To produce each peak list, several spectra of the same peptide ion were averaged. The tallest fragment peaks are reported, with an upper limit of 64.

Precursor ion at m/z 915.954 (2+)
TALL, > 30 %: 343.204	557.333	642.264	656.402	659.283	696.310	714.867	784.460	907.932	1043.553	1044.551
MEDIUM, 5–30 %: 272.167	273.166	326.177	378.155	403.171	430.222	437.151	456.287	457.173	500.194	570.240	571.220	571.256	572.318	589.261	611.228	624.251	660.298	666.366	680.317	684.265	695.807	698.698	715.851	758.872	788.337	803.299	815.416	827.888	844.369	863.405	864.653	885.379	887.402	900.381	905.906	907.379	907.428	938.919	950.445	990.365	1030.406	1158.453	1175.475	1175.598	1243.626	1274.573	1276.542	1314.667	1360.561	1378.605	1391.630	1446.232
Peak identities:
272.167	y2 +PR
343.204	y3 +A
456.287	y4 +L
557.333	y5 +T
656.402	y6 +V
784.460	y7 +Q
1043.553	y9 +QM
1243.626	y11 +AE
1314.667	y12 +A
714.867	y13^2+ +N
403.171	b4
659.283	b7 +NAA
788.337	b8 +E
1175.475	b11 +QMQ
1274.573	b12 +V
326.177	y3-NH3
863.405	y16-H2O^2+
500.194	b5-NH3
570.240	b6-H2O
571.220	b6-NH3
642.264	b7-NH3
1030.406	b10-NH3
1158.453	b11-NH3
907.428	precursor-NH3^2+
660.298	b7 iso1
1044.551	y9 iso1
Sequences that fit:
1. SDLSNAAEQMQVTLAPR 99%
Explained intensity: 58%; Bonds covered: 11 of 16; Stretches of unproven order: S1-S4, Q9-M10, P16-R17

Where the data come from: Sample species: Zea mays. Fragmentation method: CID.